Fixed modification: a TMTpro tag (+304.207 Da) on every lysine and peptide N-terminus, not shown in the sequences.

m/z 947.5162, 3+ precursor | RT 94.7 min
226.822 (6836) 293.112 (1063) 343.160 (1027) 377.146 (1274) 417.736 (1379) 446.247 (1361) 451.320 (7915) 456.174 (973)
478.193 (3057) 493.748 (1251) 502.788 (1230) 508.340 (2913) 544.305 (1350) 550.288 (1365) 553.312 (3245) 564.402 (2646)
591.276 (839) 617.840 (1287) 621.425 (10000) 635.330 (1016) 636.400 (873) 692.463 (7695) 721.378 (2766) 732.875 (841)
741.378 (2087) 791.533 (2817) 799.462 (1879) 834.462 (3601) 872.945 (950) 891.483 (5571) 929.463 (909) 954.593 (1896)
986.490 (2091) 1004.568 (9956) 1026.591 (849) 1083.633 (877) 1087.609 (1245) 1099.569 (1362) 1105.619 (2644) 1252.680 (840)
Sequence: SQSNLGITFNDLYEYVAGLK
Assignment confidence: 99%
Runners-up: none in contention
PTMs: only the fixed ones
Molecular formula: C117[13C]14H204N26[15N]4O39
Monoisotopic mass: 2839.5253 Da
Mass error: +0.5 ppm
Share of listed intensity explained: 65%
Observed mass: 2839.527 Da
Assigned peaks:
451.320	y1
564.402	y2
621.425	y3
692.463	y4
791.533	y5
954.593	y6
1083.633	y7
721.378	b4
834.462	b5
891.483	b6
1004.568	b7
1105.619	b8
1252.680	b9
1087.609	b8-H2O
293.112	YE internal
343.160	NDL internal
377.146	FND internal
456.174	YEY internal
478.193	TFND internal
Likely co-fragmented peptide: NTDFFGLVDGLNFAVQYQGK, charge 3, m/z 947.84; its peaks: y2 508.340, b3 635.330, y3 636.400, y4 799.462, b5 929.463, b6 986.490, y6 1026.591, b7 1099.569

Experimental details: Protease for the digest: trypsin. MS instrument: Orbitrap Fusion Lumos.